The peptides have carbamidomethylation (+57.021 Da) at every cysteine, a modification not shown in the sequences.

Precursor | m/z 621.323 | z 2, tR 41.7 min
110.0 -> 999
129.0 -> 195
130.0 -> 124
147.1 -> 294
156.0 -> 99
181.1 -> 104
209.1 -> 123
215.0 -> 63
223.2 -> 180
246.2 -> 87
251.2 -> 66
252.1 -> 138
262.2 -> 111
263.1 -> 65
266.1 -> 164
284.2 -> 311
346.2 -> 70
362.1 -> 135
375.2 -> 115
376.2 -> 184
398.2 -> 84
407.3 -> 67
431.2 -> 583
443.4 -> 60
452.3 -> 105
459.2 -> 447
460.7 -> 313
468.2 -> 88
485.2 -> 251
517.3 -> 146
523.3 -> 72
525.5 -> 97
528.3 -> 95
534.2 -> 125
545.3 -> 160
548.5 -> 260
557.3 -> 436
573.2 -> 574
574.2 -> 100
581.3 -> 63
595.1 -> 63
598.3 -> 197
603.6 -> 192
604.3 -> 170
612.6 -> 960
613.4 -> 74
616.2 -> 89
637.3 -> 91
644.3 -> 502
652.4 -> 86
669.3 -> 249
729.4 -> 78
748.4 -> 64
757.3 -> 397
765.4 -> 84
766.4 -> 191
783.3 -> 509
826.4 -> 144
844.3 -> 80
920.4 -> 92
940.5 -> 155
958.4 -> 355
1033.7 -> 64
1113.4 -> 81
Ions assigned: 147.1 y1 +K | 284.2 y2 +H | 398.2 y3 +N | 485.2 y4 +S | 598.3 y5 +L | 669.3 y6 +A | 783.3 y7 +N | 920.4 y8 +H | 460.7 y8^2 | 1033.7 y9 +L | 517.3 y9^2 | 209.1 b2 +(pyro)-QP | 459.2 b4 +LH | 573.2 b5 +N | 644.3 b6 +A | 757.3 b7 +L | 844.3 b8 +S | 958.4 b9 +N | 548.5 b10^2 +H | 129.0 y1-18 | 266.1 y2-18 | 468.2 y4-17 | 581.3 y5-17 | 765.4 y7-18 | 766.4 y7-17 | 826.4 b8-18 | 940.5 b9-18 | 181.1 a2 | 431.2 a4 | 729.4 a7 | 612.6 prec-18^2 | 110.0 immonium H | 574.2 b5+i
Putative peptide: (pyro)-QPLHNALSNHK, probability 99%
Formula: C54H84N18O16
Calculated monoisotopic mass: 1240.6313 Da
Bonds covered: 9 of 10
Protein: Putative major capsid protein (SPN3US_0075, G5DEG8)
Protein's organism: Salmonella phage

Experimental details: In terms of species, the sample is from Salmonella phage SPN3US. The sample: material: cells; medium: M9CA medium with glucose. Proteins were subjected to digestion with trypsin. Instrument: Orbitrap Fusion Lumos. Fragment masses are of low resolution, good to about 0.5 m/z.